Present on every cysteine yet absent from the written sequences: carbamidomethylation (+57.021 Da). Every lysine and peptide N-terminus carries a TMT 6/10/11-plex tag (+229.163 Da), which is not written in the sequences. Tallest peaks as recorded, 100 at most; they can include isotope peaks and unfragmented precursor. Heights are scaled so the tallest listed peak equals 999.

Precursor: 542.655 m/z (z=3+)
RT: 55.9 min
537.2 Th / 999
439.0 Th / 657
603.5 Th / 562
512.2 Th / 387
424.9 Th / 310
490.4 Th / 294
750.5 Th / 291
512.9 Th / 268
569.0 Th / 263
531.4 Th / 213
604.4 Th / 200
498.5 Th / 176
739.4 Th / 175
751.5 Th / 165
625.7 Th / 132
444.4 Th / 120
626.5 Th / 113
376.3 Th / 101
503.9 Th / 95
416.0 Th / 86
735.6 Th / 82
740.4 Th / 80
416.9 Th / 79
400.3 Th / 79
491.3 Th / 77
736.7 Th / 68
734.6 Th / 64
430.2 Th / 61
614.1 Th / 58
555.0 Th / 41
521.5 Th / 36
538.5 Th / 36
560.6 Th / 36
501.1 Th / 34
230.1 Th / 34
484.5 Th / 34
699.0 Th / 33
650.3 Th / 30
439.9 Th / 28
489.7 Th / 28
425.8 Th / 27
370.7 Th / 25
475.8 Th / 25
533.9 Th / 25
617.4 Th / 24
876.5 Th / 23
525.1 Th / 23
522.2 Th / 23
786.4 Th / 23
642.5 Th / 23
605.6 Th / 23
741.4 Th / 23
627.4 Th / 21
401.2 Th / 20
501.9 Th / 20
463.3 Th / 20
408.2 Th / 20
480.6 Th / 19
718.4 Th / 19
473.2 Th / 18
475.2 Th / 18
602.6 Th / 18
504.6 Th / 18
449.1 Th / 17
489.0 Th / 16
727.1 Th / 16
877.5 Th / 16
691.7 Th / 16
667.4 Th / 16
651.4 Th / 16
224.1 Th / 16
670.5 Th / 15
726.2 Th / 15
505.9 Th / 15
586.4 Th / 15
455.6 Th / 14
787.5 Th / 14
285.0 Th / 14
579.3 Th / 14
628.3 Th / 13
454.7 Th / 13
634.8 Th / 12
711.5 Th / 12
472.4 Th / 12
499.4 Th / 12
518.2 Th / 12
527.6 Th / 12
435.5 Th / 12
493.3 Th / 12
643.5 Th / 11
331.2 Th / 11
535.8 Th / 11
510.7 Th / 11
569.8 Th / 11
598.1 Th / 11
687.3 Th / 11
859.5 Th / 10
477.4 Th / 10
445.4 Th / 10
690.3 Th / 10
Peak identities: 376.3: y1, 400.3: b2, 401.2: b2+i, 439.0: b6(2+), 444.4: y5(2+), 490.4: y2, 491.3: y2+i, 512.2: b7(2+), 569.0: b8(2+), 603.5: y3, 604.4: y3+i, 614.1: y8(2+), 739.4: b5, 740.4: b5+i, 750.5: y4, 751.5: y4+i, 876.5: b6, 877.5: b6+i
Leading candidate: AVPQNHFLNK, probability 99%
Modified residues: only the fixed ones
Molecular formula: C69[13C]8H122N18[15N]2O18
Calculated monoisotopic mass: 1624.9455 Da
Share of listed intensity explained: 47%
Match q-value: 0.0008
From protein: Cytoskeleton-associated protein 2-like (CKAP2L, Q8IYA6)
Protein positions: 425-434
Organism: Homo sapiens
Neutral mass: 1624.943 Da
Stretches of unproven order: A1-V2, P3-N5

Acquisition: This one is from Homo sapiens. The sample: fraction: 17. Protease used: trypsin. Spectra were acquired by CID fragmentation; the instrument was Orbitrap Fusion Lumos. Fragments were measured at unit resolution, so match them within 0.5 m/z.